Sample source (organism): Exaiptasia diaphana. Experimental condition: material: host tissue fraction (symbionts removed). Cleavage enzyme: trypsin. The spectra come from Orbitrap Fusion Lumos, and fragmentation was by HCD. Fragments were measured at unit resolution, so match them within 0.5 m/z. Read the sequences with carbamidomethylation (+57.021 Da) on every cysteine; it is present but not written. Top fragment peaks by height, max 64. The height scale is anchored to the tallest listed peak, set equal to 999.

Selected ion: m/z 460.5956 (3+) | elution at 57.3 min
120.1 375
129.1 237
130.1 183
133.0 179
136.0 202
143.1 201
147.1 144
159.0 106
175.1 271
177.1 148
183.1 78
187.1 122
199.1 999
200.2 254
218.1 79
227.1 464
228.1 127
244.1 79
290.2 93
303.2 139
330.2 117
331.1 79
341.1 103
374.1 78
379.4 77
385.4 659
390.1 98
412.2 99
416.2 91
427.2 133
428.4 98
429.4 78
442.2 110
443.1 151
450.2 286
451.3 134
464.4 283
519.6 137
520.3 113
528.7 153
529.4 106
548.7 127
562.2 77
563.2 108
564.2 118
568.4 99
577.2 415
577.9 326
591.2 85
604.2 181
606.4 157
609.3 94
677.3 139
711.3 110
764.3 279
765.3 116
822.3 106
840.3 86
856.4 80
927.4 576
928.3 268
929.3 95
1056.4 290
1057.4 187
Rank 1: IIPEYSNIFKR
Estimated confidence: confident
Close rivals: nothing close
Precursor mass error: +3.0 ppm
Bonds covered: 9 of 10
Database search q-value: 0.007
Protein match: Uncharacterized protein (A0A913YV72)
Measured neutral mass: 1378.765 Da
Order not fixed by the main ion series: none
Annotation:
120.1 375 Imm-F
129.1 237 n/a
130.1 183 n/a
133.0 179 n/a
136.0 202 Imm-Y
143.1 201 n/a
147.1 144 n/a
159.0 106 n/a
175.1 271 y1
177.1 148 n/a
183.1 78 n/a
187.1 122 n/a
199.1 999 a2
200.2 254 n/a
218.1 79 n/a
227.1 464 b2
228.1 127 n/a
244.1 79 n/a
290.2 93 n/a
303.2 139 y2
330.2 117 n/a
331.1 79 n/a
341.1 103 n/a
374.1 78 n/a
379.4 77 n/a
385.4 659 y9+++
390.1 98 n/a
412.2 99 n/a
416.2 91 n/a
427.2 133 n/a
428.4 98 n/a
429.4 78 n/a
442.2 110 n/a
443.1 151 n/a
450.2 286 y3
451.3 134 n/a
464.4 283 y7++
519.6 137 n/a
520.3 113 n/a
528.7 153 y8++
529.4 106 n/a
548.7 127 n/a
562.2 77 n/a
563.2 108 y4
564.2 118 n/a
568.4 99 n/a
577.2 415 y9++
577.9 326 n/a
591.2 85 n/a
604.2 181 n/a
606.4 157 n/a
609.3 94 n/a
677.3 139 y5
711.3 110 n/a
764.3 279 y6
765.3 116 y6 M+1
822.3 106 n/a
840.3 86 n/a
856.4 80 n/a
927.4 576 y7
928.3 268 y7 M+1
929.3 95 n/a
1056.4 290 y8
1057.4 187 y8 M+1